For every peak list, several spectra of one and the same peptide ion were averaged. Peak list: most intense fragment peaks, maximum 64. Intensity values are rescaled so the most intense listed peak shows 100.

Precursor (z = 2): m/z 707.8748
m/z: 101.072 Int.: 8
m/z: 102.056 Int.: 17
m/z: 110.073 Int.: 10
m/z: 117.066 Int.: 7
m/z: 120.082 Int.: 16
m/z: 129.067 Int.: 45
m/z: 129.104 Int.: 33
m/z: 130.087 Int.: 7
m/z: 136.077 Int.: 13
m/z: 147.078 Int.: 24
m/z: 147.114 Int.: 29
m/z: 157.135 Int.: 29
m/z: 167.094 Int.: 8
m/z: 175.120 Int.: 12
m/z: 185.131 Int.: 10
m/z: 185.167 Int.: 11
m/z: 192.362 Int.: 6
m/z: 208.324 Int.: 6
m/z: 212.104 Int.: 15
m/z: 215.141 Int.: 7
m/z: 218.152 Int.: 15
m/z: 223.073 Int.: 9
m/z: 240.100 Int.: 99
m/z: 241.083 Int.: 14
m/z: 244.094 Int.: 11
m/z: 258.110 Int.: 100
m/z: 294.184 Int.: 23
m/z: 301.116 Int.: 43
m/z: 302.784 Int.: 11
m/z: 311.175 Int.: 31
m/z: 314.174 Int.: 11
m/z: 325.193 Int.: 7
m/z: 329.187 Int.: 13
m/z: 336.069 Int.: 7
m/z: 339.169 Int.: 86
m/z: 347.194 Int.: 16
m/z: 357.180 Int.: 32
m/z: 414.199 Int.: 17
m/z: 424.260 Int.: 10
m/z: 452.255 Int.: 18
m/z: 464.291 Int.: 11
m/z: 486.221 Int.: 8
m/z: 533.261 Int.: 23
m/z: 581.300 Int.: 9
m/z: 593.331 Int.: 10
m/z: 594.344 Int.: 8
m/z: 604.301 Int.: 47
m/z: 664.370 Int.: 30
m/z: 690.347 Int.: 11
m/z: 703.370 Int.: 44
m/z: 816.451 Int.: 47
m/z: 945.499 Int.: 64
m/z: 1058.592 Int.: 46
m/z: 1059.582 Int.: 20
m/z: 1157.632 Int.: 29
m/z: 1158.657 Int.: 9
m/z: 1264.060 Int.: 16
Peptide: EQVLEIVAE[+57.0215]EAK, 98%
Formula: C61H103N15O23
Backbone bonds with an ion: 10 of 11
Taxon: Escherichia coli
Peak identities:
y1	147.114
y2	218.152
y3	347.194
y4	533.261
y5	604.301
y6	703.370
y7	816.451
y8	945.499
y9	1058.592
b2	258.110
b3	357.180
y1-H2O	129.104
y1-NH3	130.087
b2-H2O	240.100
b2-NH3	241.083
b3-H2O	339.169
b4-H2O	452.255
b5-H2O	581.300
a1	102.056
a3	329.187
int VAE[+57.0215]E	486.221
Q immonium	101.072
y9 isotope	1059.582

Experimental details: The analysed material came from Escherichia coli. Precursor fragmentation: HCD.